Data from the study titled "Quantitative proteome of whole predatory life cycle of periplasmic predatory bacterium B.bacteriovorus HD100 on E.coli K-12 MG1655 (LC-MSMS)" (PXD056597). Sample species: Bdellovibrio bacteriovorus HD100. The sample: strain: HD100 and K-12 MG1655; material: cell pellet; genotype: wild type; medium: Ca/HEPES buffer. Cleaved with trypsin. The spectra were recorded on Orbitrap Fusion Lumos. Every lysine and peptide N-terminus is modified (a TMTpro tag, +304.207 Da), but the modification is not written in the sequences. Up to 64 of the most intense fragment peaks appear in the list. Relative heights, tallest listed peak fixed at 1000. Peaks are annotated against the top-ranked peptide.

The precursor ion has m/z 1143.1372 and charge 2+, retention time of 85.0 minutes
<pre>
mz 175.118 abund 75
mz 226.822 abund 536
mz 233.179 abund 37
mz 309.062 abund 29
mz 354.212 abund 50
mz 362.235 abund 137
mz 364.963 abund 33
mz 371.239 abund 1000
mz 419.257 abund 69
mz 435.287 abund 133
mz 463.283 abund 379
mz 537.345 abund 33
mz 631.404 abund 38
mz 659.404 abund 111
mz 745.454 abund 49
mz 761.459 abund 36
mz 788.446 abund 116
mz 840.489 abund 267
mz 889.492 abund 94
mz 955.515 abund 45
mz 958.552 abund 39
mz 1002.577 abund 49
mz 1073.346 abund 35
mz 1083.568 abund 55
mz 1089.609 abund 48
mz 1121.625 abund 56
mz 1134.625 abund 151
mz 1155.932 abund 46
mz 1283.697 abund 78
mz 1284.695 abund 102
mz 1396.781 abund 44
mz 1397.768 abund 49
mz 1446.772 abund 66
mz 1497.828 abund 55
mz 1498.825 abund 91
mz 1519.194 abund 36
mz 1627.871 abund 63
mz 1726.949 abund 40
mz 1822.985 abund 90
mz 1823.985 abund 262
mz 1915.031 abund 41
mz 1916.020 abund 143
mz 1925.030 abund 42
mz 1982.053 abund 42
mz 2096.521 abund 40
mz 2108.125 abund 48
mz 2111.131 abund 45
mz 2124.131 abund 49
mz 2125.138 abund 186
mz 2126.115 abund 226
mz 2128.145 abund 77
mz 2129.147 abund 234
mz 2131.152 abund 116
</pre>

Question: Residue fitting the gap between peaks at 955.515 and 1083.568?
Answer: Gap: 128.053 | Match: glutamine (Q) | Residue mass: 128.059

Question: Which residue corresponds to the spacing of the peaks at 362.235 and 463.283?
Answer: The difference is 101.048, which corresponds to threonine (T), residue mass 101.048.

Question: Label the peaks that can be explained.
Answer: 175.118 is y1; 371.239 is y3; 840.489 is y7; 955.515 is y8; 1083.568 is y9; 1283.697 is y11; 1396.781 is y12; 1497.828 is y13; 1822.985 is y16; 362.235 is b1; 463.283 is b2; 659.404 is b4; 788.446 is b5; 889.492 is b6; 1002.577 is b7; 1089.609 is b8; 1915.031 is b15; 2111.131 is b17; 354.212 is y3-NH3; 435.287 is a2; 631.404 is a4; 1134.625 is prec-NH3^2+; 1284.695 is y11 iso1; 1498.825 is y13 iso1

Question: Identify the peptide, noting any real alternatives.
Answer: GTPVETLSLQDLQLDPVR
Estimated probability: 99%